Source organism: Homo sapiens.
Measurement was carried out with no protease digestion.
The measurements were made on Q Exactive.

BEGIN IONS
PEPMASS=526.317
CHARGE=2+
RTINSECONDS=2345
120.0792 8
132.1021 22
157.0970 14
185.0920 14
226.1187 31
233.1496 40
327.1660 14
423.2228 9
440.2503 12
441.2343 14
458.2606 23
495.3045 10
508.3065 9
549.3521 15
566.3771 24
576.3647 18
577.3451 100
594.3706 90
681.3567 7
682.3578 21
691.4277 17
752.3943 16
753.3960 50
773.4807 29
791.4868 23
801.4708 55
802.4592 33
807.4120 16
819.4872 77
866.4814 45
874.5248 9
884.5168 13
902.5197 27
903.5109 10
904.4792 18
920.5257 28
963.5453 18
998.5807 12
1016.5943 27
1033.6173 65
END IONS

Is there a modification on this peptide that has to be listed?
No, none.

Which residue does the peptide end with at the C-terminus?
L/I, that is, leucine or isoleucine.

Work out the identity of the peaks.
y1 at 132.1021, y2 at 233.1496, y4 at 458.2606, b2 at 226.1187, b4 at 495.3045, b5 at 594.3706, b6 at 691.4277, b7 at 819.4872, b8 at 920.5257, y4-H2O at 440.2503, y4-NH3 at 441.2343, b5-H2O at 576.3647, b5-NH3 at 577.3451, b7-H2O at 801.4708, b7-NH3 at 802.4592, b8-H2O at 902.5197, b8-NH3 at 903.5109, a5 at 566.3771, a7 at 791.4868, int PQT at 327.1660

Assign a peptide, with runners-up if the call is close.
  QPRLVPQTI (almost certain)

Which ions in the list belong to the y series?
y1, y2 and y4.